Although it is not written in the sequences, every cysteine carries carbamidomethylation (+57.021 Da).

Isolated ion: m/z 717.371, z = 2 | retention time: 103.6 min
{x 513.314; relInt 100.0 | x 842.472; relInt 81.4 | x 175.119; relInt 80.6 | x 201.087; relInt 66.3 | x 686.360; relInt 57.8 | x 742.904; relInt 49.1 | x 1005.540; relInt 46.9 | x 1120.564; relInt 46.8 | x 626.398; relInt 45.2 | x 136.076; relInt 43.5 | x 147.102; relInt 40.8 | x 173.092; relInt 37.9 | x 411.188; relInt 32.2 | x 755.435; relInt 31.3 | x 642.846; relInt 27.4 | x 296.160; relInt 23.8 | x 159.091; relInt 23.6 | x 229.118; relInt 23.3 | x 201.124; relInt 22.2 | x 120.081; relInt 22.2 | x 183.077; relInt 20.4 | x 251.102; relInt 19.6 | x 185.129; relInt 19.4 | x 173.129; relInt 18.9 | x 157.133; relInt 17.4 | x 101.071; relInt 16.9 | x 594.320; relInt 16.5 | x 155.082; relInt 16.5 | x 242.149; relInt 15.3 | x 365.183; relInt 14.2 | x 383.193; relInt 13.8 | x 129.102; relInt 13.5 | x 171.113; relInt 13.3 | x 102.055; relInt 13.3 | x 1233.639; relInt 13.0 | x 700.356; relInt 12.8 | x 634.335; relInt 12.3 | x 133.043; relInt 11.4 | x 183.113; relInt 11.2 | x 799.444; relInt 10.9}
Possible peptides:
* EALDYSELPIQR [secure, 99%]
Modified residues: none
Explained intensity: 68%
Bonds covered: 8 of 11
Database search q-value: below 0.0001
Species: Chlamydomonas reinhardtii
Observed mass: 1432.727 Da
Interpreted peaks:
175.119	y1
513.314	y4
626.398	y5
755.435	y6
842.472	y7
1005.540	y8
1120.564	y9
1233.639	y10
201.087	b2
183.077	b2-H2O
296.160	b3-H2O
411.188	b4-H2O
102.055	a1
173.092	a2
157.133	internal AL-CO
185.129	internal AL
201.124	internal LD-CO
229.118	internal LD
242.149	internal IQ
251.102	internal YS
101.071	Q immonium
136.076	Y immonium

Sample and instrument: Taxon: Chlamydomonas reinhardtii. Experimental condition: strain: 21gr (CC-1690, mt+); genotype: wild type; material: cilia. Digestion protease: trypsin. Which instrument and fragmentation? Q Exactive HF and HCD.